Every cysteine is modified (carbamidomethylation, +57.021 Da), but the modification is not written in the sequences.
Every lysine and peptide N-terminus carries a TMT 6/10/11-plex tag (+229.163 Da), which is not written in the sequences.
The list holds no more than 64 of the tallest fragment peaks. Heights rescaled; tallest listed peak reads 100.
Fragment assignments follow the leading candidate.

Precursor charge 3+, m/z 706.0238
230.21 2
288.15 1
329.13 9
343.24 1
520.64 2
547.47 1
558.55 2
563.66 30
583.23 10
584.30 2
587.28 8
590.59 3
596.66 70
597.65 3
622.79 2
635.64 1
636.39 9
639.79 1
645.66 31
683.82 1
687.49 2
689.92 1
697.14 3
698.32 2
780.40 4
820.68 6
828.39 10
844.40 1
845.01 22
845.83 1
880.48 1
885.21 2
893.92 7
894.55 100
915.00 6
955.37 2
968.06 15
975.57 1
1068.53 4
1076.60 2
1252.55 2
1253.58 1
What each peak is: 329.13 (y2 +FY), 587.28 (b1 +K), 558.55 (b5++), 622.79 (b6++ +E), 687.49 (b7++ +E), 780.40 (b9++ +GE), 520.64 (b9+++), 845.01 (b10++ +E), 563.66 (b10+++), 894.55 (b11++ +V), 596.66 (b11+++), 968.06 (b12++ +F), 645.66 (b12+++)
Candidate: KDYHIEEGEEVFY
P(correct): 99%
Chemical formula: C92[13C]8H144N18[15N]2O30; Precursor mass error: -3.3 ppm; Bonds covered: 8 of 12; Protein: 3-hydroxyanthranilate 3,4-dioxygenase (Haao, P46953); Species: Rattus norvegicus; Measured neutral mass: 2115.050 Da; Order not fixed by the main ion series: D2-I5, G8-E9

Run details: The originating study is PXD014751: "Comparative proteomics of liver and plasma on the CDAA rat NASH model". The sample comes from Rattus norvegicus. Sample conditions: strain: Han Wistar (RjHan:WI); time: 12 weeks on diet; diet: CDAA and CSAA animals mixed in one TMT plex. The proteins were cleaved with trypsin. Spectra from Orbitrap Fusion Lumos, fragmentation method CID. Expect fragment mass errors of up to 0.5 m/z.